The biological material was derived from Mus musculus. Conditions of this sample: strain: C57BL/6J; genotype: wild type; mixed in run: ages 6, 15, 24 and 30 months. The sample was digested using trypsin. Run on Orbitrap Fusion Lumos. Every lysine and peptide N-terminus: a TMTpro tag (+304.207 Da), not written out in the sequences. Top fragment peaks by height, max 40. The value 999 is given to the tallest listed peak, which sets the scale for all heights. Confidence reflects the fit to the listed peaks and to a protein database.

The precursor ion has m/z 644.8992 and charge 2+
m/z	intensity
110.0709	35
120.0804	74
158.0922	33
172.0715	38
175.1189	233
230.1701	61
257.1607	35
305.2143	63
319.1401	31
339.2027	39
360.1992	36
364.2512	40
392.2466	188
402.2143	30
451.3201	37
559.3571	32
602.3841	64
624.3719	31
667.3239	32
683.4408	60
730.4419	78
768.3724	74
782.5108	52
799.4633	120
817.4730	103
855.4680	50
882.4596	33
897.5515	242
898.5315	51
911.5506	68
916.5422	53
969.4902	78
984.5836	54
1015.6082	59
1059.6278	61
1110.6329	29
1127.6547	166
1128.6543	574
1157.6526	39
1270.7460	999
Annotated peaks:
y1+	175.1189
y5+	559.3571
y8+	897.5515
b1+	392.2466
b3+	602.3841
b4+	730.4419
b5+	817.4730
b6+	916.5422
b7+	1015.6082
y1-NH3+	158.0922
y2-NH3+	257.1607
b5-H2O+	799.4633
b6-H2O+	898.5315
a1+	364.2512
internal PLQ	339.2027
internal PLQSVV	624.3719
cleaved tag	305.2143
Candidates, best first:
- SPLQSVVVR 99%
Calculated mass: 1287.7835 Da
Error: +0.2 ppm
Intensity explained: 35%
Organism: Mus musculus
Measured neutral mass: 1287.784 Da